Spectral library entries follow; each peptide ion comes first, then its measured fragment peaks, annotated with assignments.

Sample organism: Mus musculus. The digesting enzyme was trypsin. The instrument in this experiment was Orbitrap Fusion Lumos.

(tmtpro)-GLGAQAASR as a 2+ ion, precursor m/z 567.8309
110.071;0.041  112.087;0.029 [imm. R-NH3]  158.092;0.068 [y1-NH3]
175.119;0.187 [y1]  200.103;0.045  228.134;0.041
230.170;0.081  245.124;0.059 [y2-NH3]  257.124;0.042 [int GAQ]
262.151;0.029 [y2]  271.139;0.038 [int AQA]  302.192;0.052
305.214;0.041 [tag ion]  333.188;0.034 [y3]  362.235;0.044 [b1]
404.221;0.056 [y4]  451.319;0.141  475.319;0.037 [b2]
532.340;0.149 [b3]  575.383;0.031 [a4]  603.378;0.126 [b4]
607.409;0.027  608.412;0.036  660.341;0.053 [y7]
731.436;0.081 [b5]  773.424;0.026 [y8]  802.472;0.045 [b6]
830.446;0.029  887.466;0.046  905.489;0.084
957.498;0.048  959.505;0.048  960.505;0.060
961.510;0.061  962.509;0.158  974.520;0.049
975.519;0.340  977.526;0.652  979.533;1.000
1007.528;0.074
P(correct): 99%